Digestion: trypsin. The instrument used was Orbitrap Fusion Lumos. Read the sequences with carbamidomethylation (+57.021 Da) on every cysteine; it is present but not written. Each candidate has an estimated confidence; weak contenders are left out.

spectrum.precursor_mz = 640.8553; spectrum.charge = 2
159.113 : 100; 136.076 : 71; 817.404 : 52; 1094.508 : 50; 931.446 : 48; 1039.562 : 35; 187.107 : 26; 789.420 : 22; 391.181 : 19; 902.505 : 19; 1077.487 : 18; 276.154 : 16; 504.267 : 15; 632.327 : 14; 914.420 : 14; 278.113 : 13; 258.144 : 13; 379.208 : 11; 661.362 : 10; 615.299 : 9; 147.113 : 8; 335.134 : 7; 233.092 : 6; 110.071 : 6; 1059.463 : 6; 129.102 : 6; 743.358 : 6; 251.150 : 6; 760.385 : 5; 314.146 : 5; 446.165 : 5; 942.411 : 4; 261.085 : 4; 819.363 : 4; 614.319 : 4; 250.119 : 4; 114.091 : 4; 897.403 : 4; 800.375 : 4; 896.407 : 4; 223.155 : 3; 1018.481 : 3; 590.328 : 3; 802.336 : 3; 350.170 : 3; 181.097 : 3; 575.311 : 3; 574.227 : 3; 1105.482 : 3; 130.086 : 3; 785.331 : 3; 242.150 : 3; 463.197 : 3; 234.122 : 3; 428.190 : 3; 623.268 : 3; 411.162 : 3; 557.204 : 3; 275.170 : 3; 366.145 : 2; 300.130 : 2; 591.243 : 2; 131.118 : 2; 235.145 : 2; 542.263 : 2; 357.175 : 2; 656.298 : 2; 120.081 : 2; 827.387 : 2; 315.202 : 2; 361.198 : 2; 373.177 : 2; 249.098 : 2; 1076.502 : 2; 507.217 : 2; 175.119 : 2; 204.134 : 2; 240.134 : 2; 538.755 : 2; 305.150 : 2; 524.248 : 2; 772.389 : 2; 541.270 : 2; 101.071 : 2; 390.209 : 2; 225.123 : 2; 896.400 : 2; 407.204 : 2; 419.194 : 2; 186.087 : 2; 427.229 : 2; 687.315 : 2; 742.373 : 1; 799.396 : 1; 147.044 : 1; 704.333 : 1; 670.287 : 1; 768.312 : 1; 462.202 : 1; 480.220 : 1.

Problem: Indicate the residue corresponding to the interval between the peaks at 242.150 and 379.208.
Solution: The step is 137.058; histidine (H) has residue mass 137.059 and matches it.

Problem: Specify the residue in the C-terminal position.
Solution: That is arginine (R).

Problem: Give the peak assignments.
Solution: 175.119 y1, 390.209 y3, 590.328 y5, 661.362 y6, 789.420 y7, 902.505 y8, 1039.562 y9, 242.150 b2, 379.208 b3, 772.389 y7-NH3, 575.311 y10-H2O++, 225.123 b2-NH3, 361.198 b3-H2O, 101.071 imm Q, 110.071 imm H

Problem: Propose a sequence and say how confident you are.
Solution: LQHLQASLSQR
Estimated confidence: confident, 99%

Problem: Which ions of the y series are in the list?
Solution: y1, y3, y5, y6, y7, y8 and y9.

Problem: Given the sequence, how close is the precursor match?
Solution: Compared with the calculated m/z (640.8571), the error amounts to -2.8 ppm.

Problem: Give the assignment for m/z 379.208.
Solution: The ion observed at m/z 379.208 is b3. It represents the first 3 residues (LQH), charge 1+.